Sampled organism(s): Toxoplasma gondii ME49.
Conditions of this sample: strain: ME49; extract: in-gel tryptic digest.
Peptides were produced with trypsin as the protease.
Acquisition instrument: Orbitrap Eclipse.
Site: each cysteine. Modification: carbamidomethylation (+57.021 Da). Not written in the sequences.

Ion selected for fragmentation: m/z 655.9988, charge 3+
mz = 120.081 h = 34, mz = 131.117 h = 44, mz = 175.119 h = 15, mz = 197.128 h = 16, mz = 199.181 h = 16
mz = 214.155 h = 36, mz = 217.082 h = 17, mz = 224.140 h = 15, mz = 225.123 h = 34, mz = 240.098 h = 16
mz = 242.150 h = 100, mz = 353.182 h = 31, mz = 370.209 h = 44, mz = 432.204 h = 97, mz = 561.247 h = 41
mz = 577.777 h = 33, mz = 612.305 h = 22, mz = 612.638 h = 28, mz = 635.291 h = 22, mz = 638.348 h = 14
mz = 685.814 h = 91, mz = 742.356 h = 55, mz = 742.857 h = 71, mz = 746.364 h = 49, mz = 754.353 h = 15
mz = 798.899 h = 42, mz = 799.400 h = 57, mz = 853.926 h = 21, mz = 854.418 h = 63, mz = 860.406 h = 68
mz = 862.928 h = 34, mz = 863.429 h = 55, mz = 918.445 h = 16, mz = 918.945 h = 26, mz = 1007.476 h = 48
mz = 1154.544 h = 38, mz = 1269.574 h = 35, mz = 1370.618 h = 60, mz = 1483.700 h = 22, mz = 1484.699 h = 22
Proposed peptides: {"IQQLITDFFNGKEPCR": "secure, 99%"}
Bond coverage: 12 of 15; Protein: Heat shock protein HSP70 (HSP70, A0A125YXI9); Location: 348-363; Measured neutral mass: 1964.975 Da; Order not fixed by the main ion series: I1-Q2, G11-K12, P14-C15
Identified fragments:
175.119,y1
432.204,y3
561.247,y4
746.364,y6
860.406,y7
1007.476,y8
1154.544,y9
577.777,y9^2+
1269.574,y10
635.291,y10^2+
1370.618,y11
685.814,y11^2+
1483.700,y12
742.356,y12^2+
798.899,y13^2+
862.928,y14^2+
242.150,b2
370.209,b3
853.926,y14-18^2+
854.418,y14-17^2+
918.445,y15-17^2+
224.140,b2-18
225.123,b2-17
353.182,b3-17
214.155,a2
217.082,internal TD
120.081,imm F
742.857,y12^2+ isotope
799.400,y13^2+ isotope
863.429,y14^2+ isotope
918.945,y15-17^2+ isotope
1484.699,y12 isotope